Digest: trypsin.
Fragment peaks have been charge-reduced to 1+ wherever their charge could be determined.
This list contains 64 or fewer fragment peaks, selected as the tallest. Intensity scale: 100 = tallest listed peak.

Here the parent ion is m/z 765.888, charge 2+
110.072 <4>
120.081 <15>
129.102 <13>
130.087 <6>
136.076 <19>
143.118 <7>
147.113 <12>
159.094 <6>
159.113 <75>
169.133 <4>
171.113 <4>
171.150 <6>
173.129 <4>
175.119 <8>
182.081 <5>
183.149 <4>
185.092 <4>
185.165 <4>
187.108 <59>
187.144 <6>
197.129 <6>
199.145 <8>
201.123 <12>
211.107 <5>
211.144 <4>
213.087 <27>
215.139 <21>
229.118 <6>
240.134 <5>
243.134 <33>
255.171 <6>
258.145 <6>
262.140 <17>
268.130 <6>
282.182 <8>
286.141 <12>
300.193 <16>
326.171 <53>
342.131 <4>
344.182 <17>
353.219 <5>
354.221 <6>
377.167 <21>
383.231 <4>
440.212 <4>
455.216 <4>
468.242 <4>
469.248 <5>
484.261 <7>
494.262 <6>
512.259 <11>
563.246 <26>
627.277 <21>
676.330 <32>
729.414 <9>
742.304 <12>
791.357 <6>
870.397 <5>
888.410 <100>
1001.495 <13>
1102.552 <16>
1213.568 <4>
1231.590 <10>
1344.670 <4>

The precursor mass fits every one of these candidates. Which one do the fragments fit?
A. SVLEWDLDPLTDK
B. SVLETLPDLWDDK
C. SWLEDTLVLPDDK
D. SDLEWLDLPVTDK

Final answer: B, SVLETLPDLWDDK. The matched b and y ions number 7 for A, 13 for B, 3 for C and 2 for D.

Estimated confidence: 0.99
Explained peaks: y1-H2O = 129.102 | y1-NH3 = 130.087 | y1 = 147.113 | imm(W) = 159.094 | a2 = 159.113 | internal-LP-CO = 183.149 | internal-PD-CO = 185.092 | b2 = 187.108 | internal-TL-CO = 187.144 | internal-TL-H2O = 197.129 | internal-DL-CO = 201.123 | internal-LP = 211.144 | internal-PD = 213.087 | internal-TL = 215.139 | internal-DL = 229.118 | internal-LE = 243.134 | y2 = 262.140 | b3-H2O = 282.182 | b3 = 300.193 | internal-LPD = 326.171 | internal-LET = 344.182 | y3 = 377.167 | y4 = 563.246 | internal-PDLWD = 627.277 | y5 = 676.330 | internal-PDLWDD = 742.304 | y6 = 791.357 | y7-H2O = 870.397 | y7 = 888.410 | y8 = 1001.495 | y9 = 1102.552 | y10-H2O = 1213.568 | y10 = 1231.590 | y11 = 1344.670